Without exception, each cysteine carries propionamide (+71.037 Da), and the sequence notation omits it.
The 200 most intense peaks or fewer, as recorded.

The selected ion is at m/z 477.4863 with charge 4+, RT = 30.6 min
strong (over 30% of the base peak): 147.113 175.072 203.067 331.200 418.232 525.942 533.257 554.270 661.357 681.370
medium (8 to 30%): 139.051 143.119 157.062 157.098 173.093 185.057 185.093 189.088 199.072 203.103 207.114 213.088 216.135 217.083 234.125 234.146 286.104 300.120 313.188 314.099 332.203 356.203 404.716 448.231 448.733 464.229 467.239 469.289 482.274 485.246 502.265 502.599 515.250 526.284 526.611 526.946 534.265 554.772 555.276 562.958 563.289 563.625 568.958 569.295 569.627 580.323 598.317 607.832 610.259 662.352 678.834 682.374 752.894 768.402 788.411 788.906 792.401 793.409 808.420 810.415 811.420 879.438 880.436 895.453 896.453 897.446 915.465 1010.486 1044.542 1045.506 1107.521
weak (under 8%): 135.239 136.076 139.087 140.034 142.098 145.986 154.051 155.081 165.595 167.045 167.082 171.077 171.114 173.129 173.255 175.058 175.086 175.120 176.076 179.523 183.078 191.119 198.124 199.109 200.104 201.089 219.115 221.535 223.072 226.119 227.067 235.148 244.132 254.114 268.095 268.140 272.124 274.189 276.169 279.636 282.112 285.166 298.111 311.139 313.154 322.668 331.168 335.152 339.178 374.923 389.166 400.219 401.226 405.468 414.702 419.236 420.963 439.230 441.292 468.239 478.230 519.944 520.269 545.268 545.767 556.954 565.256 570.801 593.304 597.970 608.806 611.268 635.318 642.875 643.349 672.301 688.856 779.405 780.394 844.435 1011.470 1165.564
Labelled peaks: y1+ 147.113; y2+ 234.146; y3+ 331.200; y4+ 418.232; y5+ 533.257; y6+ 661.357; y7+ 808.420; y7++ 404.716; y8+ 895.453; y8++ 448.231; y9+ 1010.486; y10+ 1107.521; y10++ 554.270; y12++ 688.856; y13++ 752.894; y13+++ 502.265; y14++ 788.411; y14+++ 525.942; y15+++ 568.958; y16+++ 597.970; b2+ 203.067; b8+ 897.446; y2-H2O+ 216.135; y3-H2O+ 313.188; y3-H2O++ 157.098; y4-H2O+ 400.219; y5-H2O+ 515.250; y6-H2O+ 643.349; y6-NH3++ 322.668; y8-H2O++ 439.230; y10-H2O++ 545.268; y14-H2O++ 779.405; b2-H2O+ 185.057; b3-H2O+ 314.099; b6-H2O++ 335.152; b8-H2O+ 879.438; b12-H2O++ 678.834; a2+ 175.072; internal SP-H2O 167.082; internal EA-CO 173.093; internal EA-H2O 183.078; internal SP 185.093; internal SE-CO 189.088; internal SE-H2O 199.072; internal AQ 200.104; internal EA 201.089; internal PD 213.088; internal SE 217.083; internal KD 244.132; internal SPS-H2O 254.114; internal SPS 272.124; internal FK 276.169; internal PDS-H2O 282.112; internal QR 285.166; internal PDS 300.120; internal AQR 356.203; internal AQRL 469.289; internal DSFK 478.230; internal RLPD 482.274; internal EAQR 485.246; a2+ isotope 176.076; y2+ isotope 235.148; y3+ isotope 332.203; y4+ isotope 419.236; y8++ isotope 448.733; y13+++ isotope 502.599; y5+ isotope 534.265; y10-H2O++ isotope 545.767; y10++ isotope 554.772; y10++ 2nd isotope 555.276; y15+++ isotope 569.295; y15+++ 2nd isotope 569.627; y14++ isotope 788.906; b8-H2O+ isotope 880.436; y8+ isotope 896.453
Leading candidate: DSEAQRLPDSFKDSPSK
Est. probability: 99%
Other contenders: n/a
Modified residues: none; Precursor mass error: +4.8 ppm; Share of listed intensity explained: 61%; Bonds covered: 15 of 16; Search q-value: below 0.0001; From protein: Stomatin (STOM, P27105); Protein positions: 9-25; Taxon: Homo sapiens

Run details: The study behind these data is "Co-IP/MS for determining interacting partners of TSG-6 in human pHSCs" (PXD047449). The sample under study is from Homo sapiens. Protease for the digest: trypsin. Fragmentation was carried out by HCD, with Orbitrap Fusion as the instrument.